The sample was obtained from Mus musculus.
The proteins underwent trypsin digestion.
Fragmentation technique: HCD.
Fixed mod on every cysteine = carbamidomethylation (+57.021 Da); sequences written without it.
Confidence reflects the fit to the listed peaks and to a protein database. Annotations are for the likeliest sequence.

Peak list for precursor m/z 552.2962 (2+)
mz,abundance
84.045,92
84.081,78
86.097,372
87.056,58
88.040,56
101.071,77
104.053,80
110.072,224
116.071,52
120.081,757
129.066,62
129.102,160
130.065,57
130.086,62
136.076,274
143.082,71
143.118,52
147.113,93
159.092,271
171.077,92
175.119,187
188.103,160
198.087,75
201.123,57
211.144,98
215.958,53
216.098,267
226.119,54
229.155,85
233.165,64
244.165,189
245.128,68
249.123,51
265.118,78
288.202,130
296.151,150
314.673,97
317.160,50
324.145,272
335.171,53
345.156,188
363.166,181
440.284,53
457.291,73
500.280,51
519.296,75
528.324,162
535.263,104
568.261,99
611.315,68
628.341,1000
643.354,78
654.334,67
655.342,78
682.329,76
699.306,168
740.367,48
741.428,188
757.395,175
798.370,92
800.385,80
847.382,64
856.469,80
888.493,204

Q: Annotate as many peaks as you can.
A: 175.119 y1 +R, 628.341 y5, 314.673 y5++, 741.428 y6 +I, 888.493 y7 +F, 216.098 b2 +NT, 363.166 b3 +F, 611.315 y5-NH3, 198.087 b2-H2O, 345.156 b3-H2O, 87.056 a1, 188.103 a2, 335.171 a3, 211.144 internal-IP, 249.123 internal-TF, 84.045 imm(E-H2O), 86.097 imm(L/I), 120.081 imm(F)

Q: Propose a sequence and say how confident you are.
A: NTFIPLNER
Match probability: 0.95
Likely co-fragmented peptide: HWPFMVVNDAGRPK, charge 3, m/z 551.95; its peaks: 147.113 y1, 244.165 y2, 324.145 b2, 457.291 y4, 528.324 y5, 643.354 y6, 699.306 b5, 757.395 y7, 798.370 b6, 856.469 y8